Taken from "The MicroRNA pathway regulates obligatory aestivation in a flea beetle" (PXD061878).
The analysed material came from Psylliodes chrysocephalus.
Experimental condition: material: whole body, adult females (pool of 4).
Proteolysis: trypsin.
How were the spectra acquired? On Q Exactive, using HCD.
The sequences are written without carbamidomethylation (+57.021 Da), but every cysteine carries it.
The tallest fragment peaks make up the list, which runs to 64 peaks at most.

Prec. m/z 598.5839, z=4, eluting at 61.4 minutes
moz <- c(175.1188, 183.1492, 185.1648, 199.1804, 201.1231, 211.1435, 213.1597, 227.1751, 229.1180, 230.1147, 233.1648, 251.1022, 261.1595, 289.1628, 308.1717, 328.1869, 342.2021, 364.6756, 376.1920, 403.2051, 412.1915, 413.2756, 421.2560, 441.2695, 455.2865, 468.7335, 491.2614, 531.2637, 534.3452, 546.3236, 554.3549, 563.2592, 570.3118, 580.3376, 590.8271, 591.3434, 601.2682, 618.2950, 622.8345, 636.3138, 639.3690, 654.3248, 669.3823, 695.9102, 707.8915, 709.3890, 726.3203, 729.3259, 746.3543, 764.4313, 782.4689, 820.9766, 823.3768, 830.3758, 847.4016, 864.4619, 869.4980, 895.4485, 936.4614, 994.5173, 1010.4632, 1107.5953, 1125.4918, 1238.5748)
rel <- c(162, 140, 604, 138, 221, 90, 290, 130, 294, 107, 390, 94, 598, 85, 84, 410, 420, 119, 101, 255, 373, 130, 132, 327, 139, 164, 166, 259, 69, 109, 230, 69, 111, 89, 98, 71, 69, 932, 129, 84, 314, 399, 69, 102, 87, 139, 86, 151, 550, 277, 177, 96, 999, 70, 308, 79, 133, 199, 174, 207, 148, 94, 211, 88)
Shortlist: {"NKFTYPLLGIHLVADYGQTLK": "confident"}
Modifications: none
Chemical formula: C113H175N27O30
Precursor error: +2.8 ppm
Bond coverage: 11 of 20
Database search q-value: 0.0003
Protein: Apolipophorin (PSYICH_LOCUS3168, A0A9P0CET2)
Explained peaks: 376.19 -> b6^2+ | 491.26 -> b4 | 546.32 -> y5 | 622.83 -> y11^2+ | 636.31 -> b5-H2O | 654.32 -> b5 | 707.89 -> y13^2+ | 709.39 -> y6 | 764.43 -> y14^2+ | 820.98 -> y15^2+ | 864.46 -> b7 | 869.50 -> y16^2+ | 895.45 -> y8 | 994.52 -> y9 | 1107.60 -> y10
Probable co-eluting peptide: LFLPYLCDR, charge 2, m/z 598.81; its peaks: 175.12 -> y1 | 261.16 -> b2 | 563.26 -> y4 | 726.32 -> y5 | 823.38 -> y6 | 936.46 -> y7